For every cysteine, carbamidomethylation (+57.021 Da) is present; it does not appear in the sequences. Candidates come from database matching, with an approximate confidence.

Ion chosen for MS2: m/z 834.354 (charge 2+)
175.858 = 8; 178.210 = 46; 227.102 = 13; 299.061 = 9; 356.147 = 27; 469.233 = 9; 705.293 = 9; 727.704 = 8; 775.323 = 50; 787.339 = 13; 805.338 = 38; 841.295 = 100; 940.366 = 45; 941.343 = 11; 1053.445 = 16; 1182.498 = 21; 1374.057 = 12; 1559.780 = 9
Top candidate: TGTPEELVSCSDCGR [fairly confident]
Modified residues: only the fixed ones | Formula: C64H106N20O28S2 | Share of listed intensity explained: 63% | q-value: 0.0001 | Precursor neutral mass: 1666.693 Da | Stretches of unproven order: T1-E5, S9-R15
Peaks accounted for: y7 841.295, y14-17^2 775.323, y8 940.366, int. PEE 356.147, y10 1182.498, y9 1053.445, int. PE 227.102, int. PEEL 469.233

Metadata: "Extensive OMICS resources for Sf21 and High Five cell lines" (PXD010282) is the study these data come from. Species listed for the study: Spodoptera frugiperda and Trichoplusia ni. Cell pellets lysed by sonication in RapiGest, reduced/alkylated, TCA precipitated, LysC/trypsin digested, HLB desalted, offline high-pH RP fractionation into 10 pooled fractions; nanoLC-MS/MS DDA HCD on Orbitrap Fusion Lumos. Sample conditions: strain: High Five; material: cells; extract: tryptic peptides, high pH reversed-phase prefractionated; method: MaxQuant Andromeda peak list, HCD FTMS. Proteolysis: trypsin. The peak lists were processed by MaxQuant, which moves fragments of known charge to their 1+ m/z.